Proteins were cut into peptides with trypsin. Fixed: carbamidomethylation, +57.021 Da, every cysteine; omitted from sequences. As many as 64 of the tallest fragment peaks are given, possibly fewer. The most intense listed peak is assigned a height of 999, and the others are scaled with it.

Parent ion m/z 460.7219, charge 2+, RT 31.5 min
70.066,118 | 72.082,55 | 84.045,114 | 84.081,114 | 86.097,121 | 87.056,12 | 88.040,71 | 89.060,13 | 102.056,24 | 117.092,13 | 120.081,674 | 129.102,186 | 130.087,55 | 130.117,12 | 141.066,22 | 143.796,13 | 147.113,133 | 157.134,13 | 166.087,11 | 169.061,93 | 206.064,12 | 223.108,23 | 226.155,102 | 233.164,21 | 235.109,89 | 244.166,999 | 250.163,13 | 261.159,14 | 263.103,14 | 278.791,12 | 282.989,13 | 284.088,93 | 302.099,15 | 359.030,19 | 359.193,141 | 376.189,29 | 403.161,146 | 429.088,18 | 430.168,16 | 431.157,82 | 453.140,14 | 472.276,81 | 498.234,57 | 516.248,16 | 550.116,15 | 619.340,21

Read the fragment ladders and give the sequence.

The precursor's neutral mass is 919.429 Da, given m/z 460.7219 and charge 2+.

With water plus a proton (19.018) as the starting point, the y ladder from the C-terminus reads:
y1 147.113: +128.095 = K
y2 244.166: +97.053 = P
y3 359.193: +115.027 = D
y4 472.276: +113.083 = L/I
y5 619.340: +147.064 = F
Remainder from the last y ion to MH+: 301.10 = possibly D + W

The steps fix [301.10 Da]FLDPK, where a mass stands for residues that they leave open. Each L may be isoleucine.

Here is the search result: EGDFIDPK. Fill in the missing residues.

EGD accounts for the 301.10 gap (calc. 301.091).
Total: 919.429 Da calculated, 919.429 Da from the precursor.

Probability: 99%
Assigned peaks: 147.113: y(1)+, 244.166: y(2)+, 359.193: y(3)+, 472.276: y(4)+, 619.340: y(5)+, 302.099: b(3)+, 129.102: y(1)-H2O+, 130.087: y(1)-NH3+, 226.155: y(2)-H2O+, 169.061: b(2)-H2O+, 284.088: b(3)-H2O+, 431.157: b(4)-H2O+, 102.056: a(1)+, 233.164: FI-CO internal, 235.109: DF-CO internal, 261.159: FI internal, 263.103: DF internal, 376.189: DFI internal, 70.066: imm. P, 84.045: imm. E-H2O, 84.081: imm. K-NH3, 86.097: imm. L/I, 88.040: imm. D, 120.081: imm. F